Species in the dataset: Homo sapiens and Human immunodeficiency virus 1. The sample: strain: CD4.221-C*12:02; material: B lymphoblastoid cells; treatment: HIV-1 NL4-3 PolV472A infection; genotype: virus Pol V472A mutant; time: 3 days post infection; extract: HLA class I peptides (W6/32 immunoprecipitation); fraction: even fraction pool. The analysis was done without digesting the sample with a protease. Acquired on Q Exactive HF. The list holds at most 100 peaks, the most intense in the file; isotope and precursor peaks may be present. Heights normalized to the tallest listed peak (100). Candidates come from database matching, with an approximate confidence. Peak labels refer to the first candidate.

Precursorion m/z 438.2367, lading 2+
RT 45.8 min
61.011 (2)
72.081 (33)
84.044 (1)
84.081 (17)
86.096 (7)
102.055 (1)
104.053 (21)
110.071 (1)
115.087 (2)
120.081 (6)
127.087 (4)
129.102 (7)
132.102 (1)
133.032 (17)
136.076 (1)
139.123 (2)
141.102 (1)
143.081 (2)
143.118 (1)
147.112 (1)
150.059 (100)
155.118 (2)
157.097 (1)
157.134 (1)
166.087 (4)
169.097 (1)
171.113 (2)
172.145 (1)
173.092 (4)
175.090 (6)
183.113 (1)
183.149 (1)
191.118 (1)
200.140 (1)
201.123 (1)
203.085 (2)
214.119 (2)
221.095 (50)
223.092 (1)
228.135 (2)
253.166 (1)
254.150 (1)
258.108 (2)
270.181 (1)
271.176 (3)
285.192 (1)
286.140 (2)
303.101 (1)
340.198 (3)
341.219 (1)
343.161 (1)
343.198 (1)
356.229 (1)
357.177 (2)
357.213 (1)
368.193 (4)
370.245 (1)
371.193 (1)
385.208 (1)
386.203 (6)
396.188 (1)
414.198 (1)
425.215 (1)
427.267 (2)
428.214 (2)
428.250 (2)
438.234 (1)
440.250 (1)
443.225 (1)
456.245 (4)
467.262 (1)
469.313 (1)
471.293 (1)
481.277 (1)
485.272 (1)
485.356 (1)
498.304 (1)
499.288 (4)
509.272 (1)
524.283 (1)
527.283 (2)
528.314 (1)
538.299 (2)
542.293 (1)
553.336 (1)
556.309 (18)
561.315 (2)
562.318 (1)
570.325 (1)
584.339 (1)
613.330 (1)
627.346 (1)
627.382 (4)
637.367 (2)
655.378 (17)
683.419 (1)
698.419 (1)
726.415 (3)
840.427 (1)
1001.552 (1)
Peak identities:
y(1): 150.059
y(2): 221.095
b(2): 200.140
b(3): 271.176
b(4): 386.203
b(5): 499.288
b(6): 556.309
b(7): 655.378
b(8): 726.415
y(2)-H2O: 203.085
b(2)-NH3: 183.113
b(3)-H2O: 253.166
b(3)-NH3: 254.150
b(4)-H2O: 368.193
b(5)-H2O: 481.277
b(6)-H2O: 538.299
b(7)-H2O: 637.367
a(2): 172.145
a(5): 471.293
a(6): 528.314
a(7): 627.382
a(8): 698.419
precursor++: 438.234
int AA-CO: 115.087
int GV-CO: 129.102
int AA: 143.081
int IG-CO: 143.118
int GV: 157.097
int IG: 171.113
int GVA: 228.135
int AAD: 258.108
int IGV: 270.181
int DIG: 286.140
int IGVA: 341.219
int ADIG: 357.177
int AADI: 371.193
int DIGV: 385.208
immonium V: 72.081
immonium K-NH3: 84.081
immonium L/I: 86.096
immonium M: 104.053
Possible sequences: {"KAADIGVAM": "99%"}
Modified residues: none | Cleavages seen: 7 of 8 | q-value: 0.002 | Source protein: Calcium-transporting ATPase type 2C member 1 (ATP2C1, P98194) | Protein's organism: Homo sapiens | Measured neutral mass: 874.459 Da